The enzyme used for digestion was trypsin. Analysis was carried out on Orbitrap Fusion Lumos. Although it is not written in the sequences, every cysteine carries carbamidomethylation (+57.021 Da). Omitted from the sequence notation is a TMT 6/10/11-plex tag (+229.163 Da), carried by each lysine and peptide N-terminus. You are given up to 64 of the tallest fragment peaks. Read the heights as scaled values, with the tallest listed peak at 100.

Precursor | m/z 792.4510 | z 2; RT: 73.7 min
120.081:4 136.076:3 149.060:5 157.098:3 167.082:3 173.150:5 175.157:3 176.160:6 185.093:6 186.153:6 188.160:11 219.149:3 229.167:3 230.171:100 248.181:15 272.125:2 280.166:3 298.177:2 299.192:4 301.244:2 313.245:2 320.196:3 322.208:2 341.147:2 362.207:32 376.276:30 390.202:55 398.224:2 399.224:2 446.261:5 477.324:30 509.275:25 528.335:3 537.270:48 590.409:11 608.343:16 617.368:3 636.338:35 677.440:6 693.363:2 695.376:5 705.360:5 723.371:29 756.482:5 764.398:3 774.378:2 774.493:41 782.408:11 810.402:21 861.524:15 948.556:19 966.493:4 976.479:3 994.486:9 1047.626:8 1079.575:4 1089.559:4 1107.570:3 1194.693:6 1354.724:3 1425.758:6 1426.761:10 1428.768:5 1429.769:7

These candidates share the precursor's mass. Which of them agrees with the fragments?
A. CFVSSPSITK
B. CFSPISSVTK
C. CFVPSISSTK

It is A, CFVSSPSITK.

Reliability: near certain, 99%
Annotation:
  120.081 immonium F
  157.098 internal SP-CO
  167.082 internal SP-H2O
  185.093 internal SP
  230.171 cleaved tag
  272.125 internal SSP
  280.166 internal PSI-H2O
  298.177 internal PSI
  362.207 a1
  376.276 y1
  390.202 b1
  399.224 internal PSIT
  477.324 y2
  509.275 a2
  537.270 b2
  590.409 y3
  608.343 a3
  636.338 b3
  677.440 y4
  695.376 a4
  705.360 b4-H2O
  723.371 b4
  756.482 y5-H2O
  774.493 y5
  782.408 a5
  810.402 b5
  861.524 y6
  948.556 y7
  966.493 a7
  976.479 b7-H2O
  994.486 b7
  1047.626 y8
  1079.575 a8
  1089.559 b8-H2O
  1107.570 b8
  1194.693 y9